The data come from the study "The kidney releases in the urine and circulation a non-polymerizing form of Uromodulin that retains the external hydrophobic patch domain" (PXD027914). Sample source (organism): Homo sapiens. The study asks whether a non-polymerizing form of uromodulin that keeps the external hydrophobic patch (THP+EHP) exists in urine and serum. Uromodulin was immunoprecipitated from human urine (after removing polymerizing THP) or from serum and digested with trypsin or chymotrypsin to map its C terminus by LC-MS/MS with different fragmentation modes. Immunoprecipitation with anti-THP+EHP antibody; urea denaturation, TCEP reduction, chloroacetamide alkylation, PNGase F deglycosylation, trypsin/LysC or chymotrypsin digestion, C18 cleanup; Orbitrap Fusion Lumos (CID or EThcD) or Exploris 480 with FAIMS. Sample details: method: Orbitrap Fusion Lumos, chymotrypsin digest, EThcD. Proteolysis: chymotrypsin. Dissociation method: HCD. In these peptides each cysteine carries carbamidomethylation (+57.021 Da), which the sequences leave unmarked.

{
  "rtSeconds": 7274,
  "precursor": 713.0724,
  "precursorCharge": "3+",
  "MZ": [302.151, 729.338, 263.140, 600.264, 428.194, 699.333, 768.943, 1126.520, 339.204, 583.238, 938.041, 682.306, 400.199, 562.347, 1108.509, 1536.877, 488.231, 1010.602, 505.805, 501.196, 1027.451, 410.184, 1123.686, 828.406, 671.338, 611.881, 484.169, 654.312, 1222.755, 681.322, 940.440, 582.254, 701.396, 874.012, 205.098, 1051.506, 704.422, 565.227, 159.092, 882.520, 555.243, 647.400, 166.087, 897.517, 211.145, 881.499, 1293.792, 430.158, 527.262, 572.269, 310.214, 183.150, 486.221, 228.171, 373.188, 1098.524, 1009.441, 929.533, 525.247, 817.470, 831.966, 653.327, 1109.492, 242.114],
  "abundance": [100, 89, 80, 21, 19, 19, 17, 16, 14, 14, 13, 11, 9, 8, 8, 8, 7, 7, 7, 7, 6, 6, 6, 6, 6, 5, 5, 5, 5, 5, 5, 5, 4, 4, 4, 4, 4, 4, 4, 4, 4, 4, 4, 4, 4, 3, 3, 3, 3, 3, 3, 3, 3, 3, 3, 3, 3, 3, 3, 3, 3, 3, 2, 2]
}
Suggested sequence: KSRESLPVIIVANEPLQPF
Confidence in the match: 99%
Not ruled out: none
Formula: C98H161N25O28; Mass error: +0.5 ppm; Bond coverage: 12 of 18; From protein: Protocadherin Fat 4 (FAT4, Q6V0I7); Protein positions: 3828-3846; Species: Homo sapiens; Order not fixed by the main ion series: K1-L6, P7-V8
Peaks accounted for:
166.087 y1
263.140 y2
310.214 int(LPV)
339.204 int(PLQ)
373.188 y3-H2O
505.805 b9²⁺
562.347 b10²⁺
611.881 b11²⁺
647.400 b12²⁺
701.396 b6
704.422 b13²⁺
768.943 b14²⁺
817.470 b15²⁺
874.012 b16²⁺
897.517 b8
929.533 b17-NH3²⁺
938.041 b17²⁺
1010.602 b9
1123.686 b10
1222.755 b11
1293.792 b12
1536.877 b14